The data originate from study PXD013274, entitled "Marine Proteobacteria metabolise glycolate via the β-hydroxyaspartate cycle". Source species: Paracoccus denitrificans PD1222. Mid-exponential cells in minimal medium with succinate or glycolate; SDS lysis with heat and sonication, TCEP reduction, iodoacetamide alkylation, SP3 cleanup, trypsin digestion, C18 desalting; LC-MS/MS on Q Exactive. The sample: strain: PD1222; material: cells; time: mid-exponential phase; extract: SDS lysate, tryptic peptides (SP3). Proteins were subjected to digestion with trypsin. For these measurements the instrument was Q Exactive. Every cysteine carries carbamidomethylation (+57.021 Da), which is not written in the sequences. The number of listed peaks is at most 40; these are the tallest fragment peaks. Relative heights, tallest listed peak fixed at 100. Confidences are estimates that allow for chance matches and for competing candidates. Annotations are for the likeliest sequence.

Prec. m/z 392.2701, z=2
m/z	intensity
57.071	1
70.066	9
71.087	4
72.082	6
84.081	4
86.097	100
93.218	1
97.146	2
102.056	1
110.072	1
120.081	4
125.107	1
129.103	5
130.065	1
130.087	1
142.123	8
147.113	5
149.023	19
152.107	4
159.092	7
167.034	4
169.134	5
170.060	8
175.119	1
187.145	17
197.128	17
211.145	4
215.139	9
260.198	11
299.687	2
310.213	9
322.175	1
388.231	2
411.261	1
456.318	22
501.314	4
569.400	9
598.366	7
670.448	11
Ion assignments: 86.097 = immonium L/I; 456.318 = y4; 197.128 = b2-H2O; 187.145 = a2; 260.198 = y2; 670.448 = y6; 310.213 = b3-H2O; 569.400 = y5; 215.139 = b2; 70.066 = immonium P; 72.082 = immonium V; 129.103 = y1-H2O; 147.113 = y1; 211.145 = int LP; 84.081 = immonium K-NH3; 411.261 = int TLPV; 130.087 = y1-NH3
Proposed peptide: LTLPVIK
Chance of being right: 98%
Modified residues: none
Error: -1.2 ppm
Explained intensity: 73%
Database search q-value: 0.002
Residues the ladder does not order: P4-V5